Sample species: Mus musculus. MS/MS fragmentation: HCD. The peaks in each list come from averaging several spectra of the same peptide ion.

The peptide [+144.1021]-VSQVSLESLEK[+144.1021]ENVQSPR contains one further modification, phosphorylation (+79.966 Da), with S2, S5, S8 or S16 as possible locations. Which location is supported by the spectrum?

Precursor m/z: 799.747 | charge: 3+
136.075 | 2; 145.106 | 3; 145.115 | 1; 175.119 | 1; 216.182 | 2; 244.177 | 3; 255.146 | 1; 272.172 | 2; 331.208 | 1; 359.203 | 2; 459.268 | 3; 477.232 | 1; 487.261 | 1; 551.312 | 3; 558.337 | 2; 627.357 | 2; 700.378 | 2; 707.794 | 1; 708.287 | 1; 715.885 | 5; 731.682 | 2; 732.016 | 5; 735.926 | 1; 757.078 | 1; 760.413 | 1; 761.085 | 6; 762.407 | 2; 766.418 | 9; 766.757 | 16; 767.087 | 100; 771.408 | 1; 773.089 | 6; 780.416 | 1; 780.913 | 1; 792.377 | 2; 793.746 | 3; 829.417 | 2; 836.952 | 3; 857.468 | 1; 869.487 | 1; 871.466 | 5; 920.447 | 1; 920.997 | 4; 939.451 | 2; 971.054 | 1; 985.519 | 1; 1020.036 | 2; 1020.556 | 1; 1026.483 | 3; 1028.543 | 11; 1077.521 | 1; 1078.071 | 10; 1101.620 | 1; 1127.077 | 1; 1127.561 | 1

The evidence from b3 at 459.268, b4 at 558.337 and y14^2+ at 920.447 fits S5 and not S2. The assignment to S5 agrees with y11^2+ at 715.885, y12^2+ at 780.416 and y13^2+ at 836.952, while the assignment to S8 does not. Supporting ion data: y8^2+ at 551.312, y11^2+ at 715.885 and y13^2+ at 836.952. Fit: S5, not S16. The answer is S5, corresponding to [+144.1021]-VSQVS[+79.9663]LESLEK[+144.1021]ENVQSPR.

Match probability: 98%
Peak annotations: tag ion (145.106); y1 (175.119); a1 (216.182); b1 (244.177); y2-NH3 (255.146); y2 (272.172); b2 (331.208); y3 (359.203); b3 (459.268); y4 (487.261); y8^2+ (551.312); b4 (558.337); b5-H3PO4 (627.357); y6 (700.378); y11^2+ (715.885); b11-H3PO4^2+ (735.926); p-H3PO4^3+ (767.087); y12-H2O^2+ (771.408); y12^2+ (780.416); y12^2+ 13C (780.913); p-H2O^3+ (793.746); y7 (829.417); y13^2+ (836.952); b13-H3PO4^2+ (857.468); b7-H3PO4 (869.487); y14-H3PO4^2+ (871.466); y14^2+ (920.447); y15-H3PO4^2+ (920.997); b15^2+ (1020.036); y17-H3PO4^2+ (1028.543); y17^2+ (1077.521); y8 (1101.620)